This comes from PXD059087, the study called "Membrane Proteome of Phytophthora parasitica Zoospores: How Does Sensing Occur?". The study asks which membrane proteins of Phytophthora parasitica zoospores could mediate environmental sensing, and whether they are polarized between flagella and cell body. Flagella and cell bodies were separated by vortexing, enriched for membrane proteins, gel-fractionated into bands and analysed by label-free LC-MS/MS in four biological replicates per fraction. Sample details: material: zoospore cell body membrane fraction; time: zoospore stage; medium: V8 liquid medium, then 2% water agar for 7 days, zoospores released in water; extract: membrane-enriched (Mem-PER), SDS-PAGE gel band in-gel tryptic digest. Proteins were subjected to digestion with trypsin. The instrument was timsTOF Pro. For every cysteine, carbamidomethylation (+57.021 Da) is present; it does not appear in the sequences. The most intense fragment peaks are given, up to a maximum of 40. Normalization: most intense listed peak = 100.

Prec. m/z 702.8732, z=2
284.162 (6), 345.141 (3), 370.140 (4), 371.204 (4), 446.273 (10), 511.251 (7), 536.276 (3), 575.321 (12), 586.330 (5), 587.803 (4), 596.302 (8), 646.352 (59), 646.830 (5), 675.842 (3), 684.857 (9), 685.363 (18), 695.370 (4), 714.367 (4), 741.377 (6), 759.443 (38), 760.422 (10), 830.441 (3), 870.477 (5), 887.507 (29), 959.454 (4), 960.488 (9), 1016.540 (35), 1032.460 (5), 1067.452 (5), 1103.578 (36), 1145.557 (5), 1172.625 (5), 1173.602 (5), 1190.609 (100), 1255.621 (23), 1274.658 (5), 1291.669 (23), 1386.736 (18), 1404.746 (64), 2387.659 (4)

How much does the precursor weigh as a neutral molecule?
The value is 1403.732 Da, the product of (m/z − 1.00728) and 2.

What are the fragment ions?
446.273 y3 +WIK, 575.321 y4 +E, 646.352 y5 +A, 759.443 y6 +L, 887.507 y7 +Q, 1016.540 y8 +E, 1103.578 y9 +S, 1190.609 y10 +S, 1291.669 y11 +T, 830.441 b8, 959.454 b9 +E, 1145.557 b10 +W, 870.477 y7-NH3, 1173.602 y10-NH3, 284.162 b3-H2O, 741.377 b7-H2O, 1404.746 parent, 345.141 internal SEQ

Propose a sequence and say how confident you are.
ITSSEQLAEWIK
Match confidence: 99%